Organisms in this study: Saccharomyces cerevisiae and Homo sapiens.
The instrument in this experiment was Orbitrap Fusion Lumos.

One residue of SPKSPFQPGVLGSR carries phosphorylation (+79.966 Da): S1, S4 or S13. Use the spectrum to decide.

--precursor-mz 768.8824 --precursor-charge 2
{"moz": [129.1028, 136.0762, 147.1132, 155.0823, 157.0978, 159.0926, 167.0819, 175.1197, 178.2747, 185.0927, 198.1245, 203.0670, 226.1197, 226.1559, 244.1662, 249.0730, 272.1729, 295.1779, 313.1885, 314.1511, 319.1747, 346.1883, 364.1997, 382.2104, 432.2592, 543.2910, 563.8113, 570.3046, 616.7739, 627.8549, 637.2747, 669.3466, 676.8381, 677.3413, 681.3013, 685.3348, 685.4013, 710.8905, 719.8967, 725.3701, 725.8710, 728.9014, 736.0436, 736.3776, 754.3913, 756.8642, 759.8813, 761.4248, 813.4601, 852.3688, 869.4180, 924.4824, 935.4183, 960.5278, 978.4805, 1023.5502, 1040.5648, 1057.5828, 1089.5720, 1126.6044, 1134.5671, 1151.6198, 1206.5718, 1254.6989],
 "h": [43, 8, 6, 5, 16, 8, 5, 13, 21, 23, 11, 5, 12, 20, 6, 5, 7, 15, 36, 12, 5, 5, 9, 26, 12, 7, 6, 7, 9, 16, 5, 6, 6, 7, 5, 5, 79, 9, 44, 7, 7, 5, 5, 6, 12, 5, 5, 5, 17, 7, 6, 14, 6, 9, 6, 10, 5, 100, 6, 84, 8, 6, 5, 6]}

So it is S4: SPKS(ph)PFQPGVLGSR. Judged by b2 at 185.0927, b3 at 313.1885 and y13^2+ at 725.3701, the fit is to S4 and not to S1. Putting the modification on S4 matches y7 at 685.4013, y8 at 813.4601 and y10 at 1057.5828; putting it on S13 does not.

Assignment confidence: confident
Fragment ions: 155.0823 -> PG internal; 157.0978 -> a2; 167.0819 -> b2-H2O; 175.1197 -> y1; 185.0927 -> b2; 198.1245 -> QP-CO internal; 226.1197 -> QP internal; 226.1559 -> PK internal; 295.1779 -> b3-H2O; 313.1885 -> b3; 319.1747 -> y3; 382.2104 -> b4-H3PO4; 432.2592 -> y4; 563.8113 -> y11-H3PO4^2+; 627.8549 -> y12-H3PO4^2+; 637.2747 -> PKS(ph)PF internal; 676.8381 -> y12^2+; 677.3413 -> y12^2+ 13C; 685.4013 -> y7; 719.8967 -> prec-H3PO4^2+; 725.3701 -> y13^2+; 725.8710 -> y13^2+ 13C; 754.3913 -> b7-H3PO4; 759.8813 -> prec-H2O^2+; 813.4601 -> y8; 852.3688 -> b7; 960.5278 -> y9; 1040.5648 -> y10-NH3; 1057.5828 -> y10; 1126.6044 -> y11-H3PO4; 1206.5718 -> y11-H2O; 1254.6989 -> y12-H3PO4